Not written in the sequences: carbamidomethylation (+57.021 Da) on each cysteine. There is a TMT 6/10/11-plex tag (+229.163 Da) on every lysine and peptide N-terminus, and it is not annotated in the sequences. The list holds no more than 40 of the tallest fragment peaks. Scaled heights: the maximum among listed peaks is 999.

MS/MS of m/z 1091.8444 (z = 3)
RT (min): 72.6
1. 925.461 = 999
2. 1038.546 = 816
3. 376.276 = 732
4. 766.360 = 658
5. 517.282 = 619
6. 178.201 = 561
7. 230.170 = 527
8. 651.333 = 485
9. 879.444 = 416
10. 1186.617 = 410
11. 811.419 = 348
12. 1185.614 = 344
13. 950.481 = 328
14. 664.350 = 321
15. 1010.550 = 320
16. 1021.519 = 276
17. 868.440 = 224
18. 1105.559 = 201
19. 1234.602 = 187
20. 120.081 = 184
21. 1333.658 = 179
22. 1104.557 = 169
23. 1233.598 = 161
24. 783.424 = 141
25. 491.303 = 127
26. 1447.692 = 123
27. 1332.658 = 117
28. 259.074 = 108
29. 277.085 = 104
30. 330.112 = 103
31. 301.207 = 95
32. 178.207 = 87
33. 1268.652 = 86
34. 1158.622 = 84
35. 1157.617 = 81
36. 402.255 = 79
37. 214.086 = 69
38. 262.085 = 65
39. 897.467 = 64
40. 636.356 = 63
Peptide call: ATDFFGGIFM[Oxidation]NNTTDVEM[Oxidation]AAIDCDK (confidence 99%)
Formula: C135[13C]8H219N31[15N]2O48S3
Calculated monoisotopic mass: 3272.5081 Da
Precursor error: +1.0 ppm
Share of listed intensity explained: 93%
Bond coverage: 17 of 24
From protein: SEC24 homolog D, COPII coat complex component (Sec24d, Q6NXL1)
Taxon: Mus musculus
Precursor neutral mass: 3272.511 Da
Order not shown by the fragments: N11-M18
Peak assignments: 120.081 -> immonium F | 230.170 -> tag ion | 259.074 -> int. EM[Oxidation]-H2O | 262.085 -> int. M[Oxidation]N | 277.085 -> int. EM[Oxidation] | 301.207 -> b1 | 376.276 -> y1 | 402.255 -> b2 | 491.303 -> y2 | 517.282 -> b3 | 636.356 -> a4 | 651.333 -> y3 | 664.350 -> b4 | 766.360 -> y4 | 783.424 -> a5 | 811.419 -> b5 | 868.440 -> b6 | 879.444 -> y5 | 897.467 -> a7 | 925.461 -> b7 | 950.481 -> y6 | 1010.550 -> a8 | 1021.519 -> y7 | 1038.546 -> b8 | 1104.557 -> y8-CH4SO | 1105.559 -> y8-CH4SO 13C | 1157.617 -> a9 | 1158.622 -> a9 13C | 1185.614 -> b9 | 1186.617 -> b9 13C | 1233.598 -> y9-CH4SO | 1234.602 -> y9-CH4SO 13C | 1268.652 -> b10-CH4SO | 1332.658 -> b10 | 1333.658 -> b10 13C | 1447.692 -> y11-CH4SO

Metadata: Origin (species): Mus musculus. Conditions of this sample: run type: fraction series; material: liver; genotype: Hlcs floxed; time: 24 h fasted; tmt mix: eGFP-injected control and iCre-injected Hlcs liver knockout; fraction: 7. Digestion was done with trypsin. Instrument: Orbitrap Fusion Lumos, HCD.